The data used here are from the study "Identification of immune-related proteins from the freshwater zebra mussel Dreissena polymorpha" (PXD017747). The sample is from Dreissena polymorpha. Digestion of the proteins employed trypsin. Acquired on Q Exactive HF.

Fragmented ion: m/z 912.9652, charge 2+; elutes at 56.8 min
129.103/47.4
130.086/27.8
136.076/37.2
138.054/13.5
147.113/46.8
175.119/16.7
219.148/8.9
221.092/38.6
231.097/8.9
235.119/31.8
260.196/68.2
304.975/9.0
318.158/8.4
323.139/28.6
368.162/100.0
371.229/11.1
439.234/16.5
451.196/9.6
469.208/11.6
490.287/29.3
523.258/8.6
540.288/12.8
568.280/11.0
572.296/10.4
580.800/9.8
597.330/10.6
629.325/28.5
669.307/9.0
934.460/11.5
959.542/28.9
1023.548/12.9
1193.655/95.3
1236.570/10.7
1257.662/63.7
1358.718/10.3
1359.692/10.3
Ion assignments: 129.10: y1-H2O | 130.09: y1-NH3 | 136.08: imm Y | 147.11: y1 | 221.09: b2 | 231.10: int. TE | 235.12: int. PH | 260.20: y2 | 368.16: b3 | 371.23: y3-H2O | 490.29: y4 | 568.28: b5 | 572.30: y10-NH3^2 | 580.80: y10^2 | 597.33: y11-CH4SO^2 | 629.33: y11^2 | 669.31: int. PHTSM(+15.99)V | 959.54: y9-CH4SO | 1023.55: y9 | 1193.66: y11-CH4SO | 1236.57: b11 | 1257.66: y11 | 1358.72: y12
Candidate peptides:
* YGFVTPHTSM(+15.99)VVTELK (near certain)
Modifications: oxidation on M10 | Elemental formula: C83H129N19O25S | Theoretical neutral mass: 1823.9128 Da | Intensity explained: 82% | Backbone bonds with an ion: 10 of 15 | Measured neutral mass: 1823.916 Da